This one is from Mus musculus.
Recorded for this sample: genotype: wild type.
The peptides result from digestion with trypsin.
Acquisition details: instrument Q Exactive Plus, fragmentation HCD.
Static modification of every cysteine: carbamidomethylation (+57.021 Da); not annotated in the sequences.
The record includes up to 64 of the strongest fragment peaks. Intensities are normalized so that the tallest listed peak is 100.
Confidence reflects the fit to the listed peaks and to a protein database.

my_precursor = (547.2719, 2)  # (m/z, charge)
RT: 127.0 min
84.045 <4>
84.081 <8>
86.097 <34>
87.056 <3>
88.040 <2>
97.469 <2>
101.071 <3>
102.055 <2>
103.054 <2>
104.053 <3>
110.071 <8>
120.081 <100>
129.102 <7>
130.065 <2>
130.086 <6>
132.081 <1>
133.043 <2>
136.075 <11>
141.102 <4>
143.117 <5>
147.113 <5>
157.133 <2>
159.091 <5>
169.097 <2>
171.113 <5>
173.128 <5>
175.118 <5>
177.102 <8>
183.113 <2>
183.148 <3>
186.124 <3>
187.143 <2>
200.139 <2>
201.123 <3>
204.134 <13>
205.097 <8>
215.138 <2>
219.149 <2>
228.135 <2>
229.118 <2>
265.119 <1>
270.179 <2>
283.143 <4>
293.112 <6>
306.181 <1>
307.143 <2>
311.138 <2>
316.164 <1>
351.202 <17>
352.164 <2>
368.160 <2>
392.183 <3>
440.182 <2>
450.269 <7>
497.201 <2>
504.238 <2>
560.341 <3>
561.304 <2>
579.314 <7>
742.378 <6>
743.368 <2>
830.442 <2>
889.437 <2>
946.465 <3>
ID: no peptide assigned
Precursor neutral mass: 1092.529 Da